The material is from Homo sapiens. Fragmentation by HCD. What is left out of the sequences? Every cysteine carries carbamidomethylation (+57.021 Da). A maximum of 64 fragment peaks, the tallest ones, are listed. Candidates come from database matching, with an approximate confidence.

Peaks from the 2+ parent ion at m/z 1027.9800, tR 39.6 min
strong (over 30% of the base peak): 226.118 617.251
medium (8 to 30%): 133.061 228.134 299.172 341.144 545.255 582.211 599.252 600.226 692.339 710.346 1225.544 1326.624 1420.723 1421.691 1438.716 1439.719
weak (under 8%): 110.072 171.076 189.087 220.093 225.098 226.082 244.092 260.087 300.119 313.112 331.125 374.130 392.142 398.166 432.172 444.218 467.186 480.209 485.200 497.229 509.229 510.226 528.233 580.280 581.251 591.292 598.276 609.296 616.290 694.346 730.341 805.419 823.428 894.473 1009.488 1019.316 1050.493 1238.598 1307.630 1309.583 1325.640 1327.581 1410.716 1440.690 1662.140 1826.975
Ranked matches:
1. TSENLALTGVDHSLPQDGSN, almost certain, 99%
Molecular formula: C84H135N25O35
Protein match: Cyclin-T1 (CCNT1, O60563)
Position in protein: 351-370
Taxon: Homo sapiens
Residues whose order the peaks leave open: T1-S2, E3-N4, L7-T8, G9-H12, P15-Q16, D17-G18
Peak annotations: 617.251 (y6), 226.118 (int. PQ), 600.226 (y6-NH3), 341.144 (int. PQD), 1439.719 (b14 isotope), 1421.691 (b14-NH3), 1438.716 (b14), 228.134 (int. NL), 1225.544 (y12), 545.255 (b5), 133.061 (y1), 299.172 (int. NLA), 244.092 (int. EN), 398.166 (int. PQDG), 1325.640 (b13), 110.072 (imm H), 485.200 (int. PQDGS), 374.130 (y4-H2O), 432.172 (b4), 300.119 (b3-H2O), 616.290 (b6), 1410.716 (a14), 1307.630 (b13-H2O), 331.125 (int. SEN), 392.142 (y4), 313.112 (int. SEN-H2O), 598.276 (b6-H2O), 225.098 (int. HS), 171.076 (b2-H2O), 1238.598 (b12), 220.093 (y2), 260.087 (y3-NH3), 730.341 (y7), 226.082 (int. EN-H2O), 189.087 (b2), 528.233 (b5-NH3)